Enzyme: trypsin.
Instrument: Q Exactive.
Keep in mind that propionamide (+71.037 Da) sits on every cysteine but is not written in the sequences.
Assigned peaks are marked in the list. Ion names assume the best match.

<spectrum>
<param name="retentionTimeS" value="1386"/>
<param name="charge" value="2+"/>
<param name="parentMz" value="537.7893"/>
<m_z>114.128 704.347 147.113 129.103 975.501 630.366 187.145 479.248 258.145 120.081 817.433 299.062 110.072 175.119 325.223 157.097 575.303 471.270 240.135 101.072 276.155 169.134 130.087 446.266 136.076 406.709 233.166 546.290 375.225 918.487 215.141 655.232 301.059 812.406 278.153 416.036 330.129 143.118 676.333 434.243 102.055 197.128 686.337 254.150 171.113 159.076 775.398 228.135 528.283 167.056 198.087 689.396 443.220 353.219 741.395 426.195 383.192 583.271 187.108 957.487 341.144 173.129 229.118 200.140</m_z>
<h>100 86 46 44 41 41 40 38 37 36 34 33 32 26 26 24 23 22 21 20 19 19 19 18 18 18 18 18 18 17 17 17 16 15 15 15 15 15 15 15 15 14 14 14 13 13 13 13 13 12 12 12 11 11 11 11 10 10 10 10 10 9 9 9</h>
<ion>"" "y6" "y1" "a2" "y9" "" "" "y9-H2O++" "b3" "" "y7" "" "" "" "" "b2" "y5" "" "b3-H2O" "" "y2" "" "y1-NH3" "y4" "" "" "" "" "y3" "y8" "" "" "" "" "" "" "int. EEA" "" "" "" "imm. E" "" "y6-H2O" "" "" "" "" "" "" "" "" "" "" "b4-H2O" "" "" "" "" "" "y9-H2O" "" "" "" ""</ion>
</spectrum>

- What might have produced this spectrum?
  VGTIEEAVEK (99%)

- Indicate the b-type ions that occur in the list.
  b2 and b3.

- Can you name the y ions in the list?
  y1, y2, y3, y4, y5, y6, y7, y8 and y9.

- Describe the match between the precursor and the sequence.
  The error is +3.3 ppm relative to the theoretical m/z of 537.7875.